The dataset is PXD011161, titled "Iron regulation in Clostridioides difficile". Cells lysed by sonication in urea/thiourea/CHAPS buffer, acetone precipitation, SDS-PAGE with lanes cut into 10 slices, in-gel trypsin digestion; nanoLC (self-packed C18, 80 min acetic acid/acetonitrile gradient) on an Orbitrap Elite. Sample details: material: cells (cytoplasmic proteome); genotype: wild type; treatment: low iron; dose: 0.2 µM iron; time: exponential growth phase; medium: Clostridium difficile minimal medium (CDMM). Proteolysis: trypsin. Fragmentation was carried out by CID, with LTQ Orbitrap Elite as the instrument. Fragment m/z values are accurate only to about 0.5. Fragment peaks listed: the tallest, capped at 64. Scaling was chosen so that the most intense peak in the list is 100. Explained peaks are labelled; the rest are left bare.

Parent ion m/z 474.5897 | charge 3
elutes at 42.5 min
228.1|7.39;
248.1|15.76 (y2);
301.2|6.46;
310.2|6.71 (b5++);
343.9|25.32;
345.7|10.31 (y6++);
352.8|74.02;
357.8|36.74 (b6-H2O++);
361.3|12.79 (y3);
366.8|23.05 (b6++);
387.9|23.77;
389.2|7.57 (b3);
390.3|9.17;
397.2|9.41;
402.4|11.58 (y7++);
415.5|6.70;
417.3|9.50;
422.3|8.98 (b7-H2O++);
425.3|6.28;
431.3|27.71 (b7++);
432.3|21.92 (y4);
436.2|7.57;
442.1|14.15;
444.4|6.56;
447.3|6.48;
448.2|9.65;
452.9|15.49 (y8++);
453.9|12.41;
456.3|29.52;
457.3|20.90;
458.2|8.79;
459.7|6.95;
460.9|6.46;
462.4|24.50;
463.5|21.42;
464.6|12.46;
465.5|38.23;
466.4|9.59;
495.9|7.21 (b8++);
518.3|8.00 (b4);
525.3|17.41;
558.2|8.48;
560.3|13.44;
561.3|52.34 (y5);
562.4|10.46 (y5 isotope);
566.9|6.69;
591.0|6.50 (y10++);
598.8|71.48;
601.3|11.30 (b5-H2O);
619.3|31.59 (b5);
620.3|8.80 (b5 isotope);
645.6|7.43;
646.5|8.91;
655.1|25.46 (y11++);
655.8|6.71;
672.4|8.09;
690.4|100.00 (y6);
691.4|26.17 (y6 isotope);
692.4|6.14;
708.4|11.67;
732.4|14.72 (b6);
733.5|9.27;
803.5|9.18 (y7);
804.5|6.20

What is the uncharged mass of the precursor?
1420.747 Da, obtained as 3 × (m/z − 1.00728).

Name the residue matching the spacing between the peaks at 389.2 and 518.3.
That is a gap of 129.1, so it matches glutamate (E) (residue mass 129.0).

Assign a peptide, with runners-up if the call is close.
IKM[+15.9949]ETIEEAITK (99%)

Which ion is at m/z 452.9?
You are looking at y8++ at m/z 452.9, which corresponds to the last 8 residues (TIEEAITK), charge 2+.

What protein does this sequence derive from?
ATP-dependent zinc metalloprotease FtsH (ftsH, A0A9P3YRT0), residues 391 to 402 (not unique: other genes encoding it, 2).

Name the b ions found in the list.
b3, b4, b5, b6, b7 and b8.